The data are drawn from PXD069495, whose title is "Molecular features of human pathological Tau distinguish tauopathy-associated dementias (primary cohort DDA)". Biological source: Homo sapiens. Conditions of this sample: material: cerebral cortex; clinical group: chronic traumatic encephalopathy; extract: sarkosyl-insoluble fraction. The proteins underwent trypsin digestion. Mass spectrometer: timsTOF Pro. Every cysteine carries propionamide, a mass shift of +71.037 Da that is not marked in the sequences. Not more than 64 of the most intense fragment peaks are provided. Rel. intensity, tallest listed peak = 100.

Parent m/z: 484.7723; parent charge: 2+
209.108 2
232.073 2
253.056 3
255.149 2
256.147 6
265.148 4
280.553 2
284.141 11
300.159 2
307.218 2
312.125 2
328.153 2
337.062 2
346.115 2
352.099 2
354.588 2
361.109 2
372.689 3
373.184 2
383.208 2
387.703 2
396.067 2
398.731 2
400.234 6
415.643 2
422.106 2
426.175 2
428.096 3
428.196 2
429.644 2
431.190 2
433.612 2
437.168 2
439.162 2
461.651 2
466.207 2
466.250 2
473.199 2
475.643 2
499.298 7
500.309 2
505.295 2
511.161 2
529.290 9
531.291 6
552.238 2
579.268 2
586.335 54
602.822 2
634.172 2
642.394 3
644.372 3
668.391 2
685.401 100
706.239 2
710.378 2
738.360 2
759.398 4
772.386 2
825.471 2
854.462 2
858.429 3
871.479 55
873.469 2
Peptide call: PWVSVQPR (secure, 98%)
Modifications: none
Formula: C45H69N13O11
Theoretical neutral mass: 967.5240 Da
Precursor error: +6.3 ppm
Share of listed intensity explained: 68%
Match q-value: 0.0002
From protein: Cytoplasmic dynein 1 heavy chain 1 (DYNC1H1, Q14204)
Taxon: Homo sapiens
Measured neutral mass: 967.530 Da
Order not shown by the fragments: Q6-R8
Peak assignments: y2-NH3+ (255.149), a2+ (256.147), b2+ (284.141), b3+ (383.208), y3+ (400.234), y4+ (499.298), y5+ (586.335), y6+ (685.401), y7-NH3+ (854.462), y7+ (871.479)